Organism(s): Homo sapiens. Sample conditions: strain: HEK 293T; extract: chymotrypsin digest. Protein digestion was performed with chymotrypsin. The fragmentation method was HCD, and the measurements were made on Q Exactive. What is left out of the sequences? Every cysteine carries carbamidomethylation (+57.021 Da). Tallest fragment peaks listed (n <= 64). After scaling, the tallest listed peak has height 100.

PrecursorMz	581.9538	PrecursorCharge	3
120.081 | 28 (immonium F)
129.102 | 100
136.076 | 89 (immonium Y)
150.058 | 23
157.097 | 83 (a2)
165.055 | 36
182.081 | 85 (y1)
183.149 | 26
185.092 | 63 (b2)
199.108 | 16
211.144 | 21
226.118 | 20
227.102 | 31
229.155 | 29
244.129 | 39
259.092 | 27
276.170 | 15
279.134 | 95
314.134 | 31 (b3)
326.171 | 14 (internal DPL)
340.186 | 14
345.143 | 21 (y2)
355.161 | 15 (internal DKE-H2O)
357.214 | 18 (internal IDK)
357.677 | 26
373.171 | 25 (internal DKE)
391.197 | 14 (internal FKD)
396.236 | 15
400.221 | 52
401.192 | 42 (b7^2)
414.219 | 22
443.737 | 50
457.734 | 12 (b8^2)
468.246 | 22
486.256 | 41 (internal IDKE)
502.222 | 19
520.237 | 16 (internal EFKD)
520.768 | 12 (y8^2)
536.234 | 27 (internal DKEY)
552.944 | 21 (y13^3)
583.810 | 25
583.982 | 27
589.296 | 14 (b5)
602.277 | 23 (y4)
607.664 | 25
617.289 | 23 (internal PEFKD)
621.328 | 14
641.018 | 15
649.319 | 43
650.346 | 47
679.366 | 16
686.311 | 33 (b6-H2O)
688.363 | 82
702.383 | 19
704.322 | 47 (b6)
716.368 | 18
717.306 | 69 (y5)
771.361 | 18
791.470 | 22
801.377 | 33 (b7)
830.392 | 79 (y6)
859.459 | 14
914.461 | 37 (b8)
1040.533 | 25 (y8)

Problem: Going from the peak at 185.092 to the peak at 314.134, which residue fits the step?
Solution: The distance between the peaks is 129.042, which fits the residue mass of glutamate (E), 129.043.

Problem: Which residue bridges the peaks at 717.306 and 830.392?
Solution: The gap comes to 113.086. The residue that fits is leucine or isoleucine (L/I), residue mass 113.084.

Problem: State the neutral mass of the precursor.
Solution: 1742.840 Da = 3 × (m/z − 1.00728).

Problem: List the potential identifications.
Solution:
* SPEFKDPLIDKEYY - 99%